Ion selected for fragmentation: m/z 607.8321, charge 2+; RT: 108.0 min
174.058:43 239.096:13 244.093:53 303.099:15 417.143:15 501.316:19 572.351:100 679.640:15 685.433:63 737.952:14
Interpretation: [Acetyl]-MENLIALVNR, 0.99
Chemical formula: C52H91N15O16S; Intensity explained: 88%; Cleavages seen: 6 of 9; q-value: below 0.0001; Protein match: Phragmoplastin (LOC101246142, A0A3Q7GIC1); Location: 1-10; Protein's organism: Solanum lycopersicum; Observed mass: 1213.650 Da
Peaks accounted for:
| m/z | ion |
|---|---|
| 501.316 | y4+ |
| 572.351 | y5+ |
| 685.433 | y6+ |
| 174.058 | b1+ |
| 303.099 | b2+ |
| 417.143 | b3+ |
| 244.093 | int EN |

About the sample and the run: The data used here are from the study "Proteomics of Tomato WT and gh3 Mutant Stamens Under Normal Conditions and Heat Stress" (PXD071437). This sample is of Solanum lycopersicum origin. Conditions of this sample: strain: Micro-Tom; material: stamens from 10 mm floral buds. Protease: trypsin. Instrument of acquisition: Q Exactive.